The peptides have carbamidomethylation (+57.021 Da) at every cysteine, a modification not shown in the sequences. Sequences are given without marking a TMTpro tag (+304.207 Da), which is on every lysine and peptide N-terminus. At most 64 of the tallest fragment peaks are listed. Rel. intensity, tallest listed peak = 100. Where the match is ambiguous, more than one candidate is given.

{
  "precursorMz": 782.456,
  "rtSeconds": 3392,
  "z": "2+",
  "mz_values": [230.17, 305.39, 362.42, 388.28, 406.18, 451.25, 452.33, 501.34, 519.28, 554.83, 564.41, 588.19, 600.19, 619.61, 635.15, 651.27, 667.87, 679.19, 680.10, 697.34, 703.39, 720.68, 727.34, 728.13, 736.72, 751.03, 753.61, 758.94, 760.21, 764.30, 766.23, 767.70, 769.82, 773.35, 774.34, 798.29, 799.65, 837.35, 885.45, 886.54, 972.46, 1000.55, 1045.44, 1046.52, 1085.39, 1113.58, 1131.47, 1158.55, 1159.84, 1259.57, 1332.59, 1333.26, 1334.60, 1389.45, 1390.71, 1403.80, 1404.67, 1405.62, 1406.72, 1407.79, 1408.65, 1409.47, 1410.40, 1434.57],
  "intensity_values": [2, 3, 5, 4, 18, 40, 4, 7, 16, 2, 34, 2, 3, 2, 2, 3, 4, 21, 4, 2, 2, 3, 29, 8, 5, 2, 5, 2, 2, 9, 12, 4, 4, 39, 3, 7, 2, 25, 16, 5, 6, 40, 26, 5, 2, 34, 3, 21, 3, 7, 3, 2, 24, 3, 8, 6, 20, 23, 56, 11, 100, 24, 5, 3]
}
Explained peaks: y1 (451.25), b6 (1000.55), precursor-H2O(2+) (773.35), y2 (564.41), b7 (1113.58), y3 (727.34), y6 (1045.44), b5 (837.35), b3 (679.19), y7 (1158.55), b1 (406.18), b2 (519.28), y5 (885.45), b4 (766.23), y4 (798.29), b2-H2O (501.34), a6 (972.46), y5+i (886.54), y6+i (1046.52), b3+i (680.10), y1+i (452.33), a3 (651.27)
Suggested sequence: TICSAYLK (99%)
Formula: C58[13C]14H120N12[15N]4O19S; Theoretical neutral mass: 1562.8987 Da; Bonds covered: 7 of 7; Protein's organism: Homo sapiens; Stretches of unproven order: none

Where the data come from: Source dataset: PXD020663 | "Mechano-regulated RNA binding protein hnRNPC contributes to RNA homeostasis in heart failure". The sample was sourced from Homo sapiens. Digestion protease: trypsin. MS2 spectra: CID, acquired on Orbitrap Fusion Lumos. MS2 resolution: low (0.5 m/z tolerance).